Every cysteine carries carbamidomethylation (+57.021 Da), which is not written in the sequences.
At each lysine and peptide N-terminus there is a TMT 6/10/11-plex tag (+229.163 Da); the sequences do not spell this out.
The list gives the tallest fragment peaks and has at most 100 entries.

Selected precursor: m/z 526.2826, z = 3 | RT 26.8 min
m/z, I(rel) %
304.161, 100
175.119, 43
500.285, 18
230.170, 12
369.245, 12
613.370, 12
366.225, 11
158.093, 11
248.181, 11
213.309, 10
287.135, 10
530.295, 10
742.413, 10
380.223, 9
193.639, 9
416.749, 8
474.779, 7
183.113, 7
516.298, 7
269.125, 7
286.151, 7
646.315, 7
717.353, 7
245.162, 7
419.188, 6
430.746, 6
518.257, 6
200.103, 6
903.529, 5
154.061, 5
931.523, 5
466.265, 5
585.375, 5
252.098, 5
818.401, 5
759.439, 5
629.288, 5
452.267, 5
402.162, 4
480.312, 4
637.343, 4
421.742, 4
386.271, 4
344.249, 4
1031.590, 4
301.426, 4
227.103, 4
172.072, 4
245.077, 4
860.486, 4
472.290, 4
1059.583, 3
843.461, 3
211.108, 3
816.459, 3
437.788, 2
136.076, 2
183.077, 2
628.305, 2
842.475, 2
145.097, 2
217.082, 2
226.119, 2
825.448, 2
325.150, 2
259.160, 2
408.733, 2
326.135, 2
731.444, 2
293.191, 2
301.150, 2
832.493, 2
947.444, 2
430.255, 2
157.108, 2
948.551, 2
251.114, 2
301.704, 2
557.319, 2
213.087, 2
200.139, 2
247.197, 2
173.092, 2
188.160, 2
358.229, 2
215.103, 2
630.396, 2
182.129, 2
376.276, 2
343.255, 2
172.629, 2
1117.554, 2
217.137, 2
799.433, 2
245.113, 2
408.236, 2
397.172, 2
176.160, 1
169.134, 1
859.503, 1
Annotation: y_1 at 175.119, y_2 at 304.161, y_3 at 419.188, y_4 at 518.257, y_5 at 646.315, y_6 at 717.353, y_7 at 818.401, y_8 at 947.444, b_1 at 386.271, b_1^2 at 193.639, b_2^2 at 259.160, b_3 at 630.396, b_4 at 759.439, b_4^2 at 380.223, b_5 at 860.486, b_5^2 at 430.746, b_6 at 931.523, b_6^2 at 466.265, b_7 at 1059.583, b_7^2 at 530.295, b_9^2 at 637.343, y_1-18 at 157.108, y_1-17 at 158.093, y_2-18 at 286.151, y_2-17 at 287.135, y_3-17 at 402.162, y_5-18 at 628.305, y_5-17 at 629.288, b_2-17 at 500.285, b_3-17 at 613.370, b_4-17 at 742.413, b_5-18 at 842.475, b_5-17 at 843.461, b_5-18^2 at 421.742, a_4 at 731.444, a_5 at 832.493, a_6 at 903.529, a_7 at 1031.590, int TA-28 at 145.097, int TA at 173.092, int AQ at 200.103, int VD at 215.103, int DE-28 at 217.082, int DE at 245.077, int TAQ at 301.150, whole tag at 230.170
Peptide: RMIETAQVDER
Est. probability: 0.99
Monoisotopic mass: 1575.8242 Da | Backbone bonds with an ion: 10 of 10 | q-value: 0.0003 | Protein match: Ras-related protein Rab-21 (Rab21, P35282) | Observed mass: 1575.826 Da

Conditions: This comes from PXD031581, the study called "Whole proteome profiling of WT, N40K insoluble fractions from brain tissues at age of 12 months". The sample was prepared from Mus musculus. Conditions of this sample: run type: fraction series; material: hippocampus; time: 12 months of age; extract: RIPA-insoluble fraction (8 M urea, 2% SDS); tmt mix: wild type and N40K transgenic; fraction: 34. Proteins were digested with trypsin. Spectra were acquired by HCD fragmentation; the instrument was Q Exactive HF.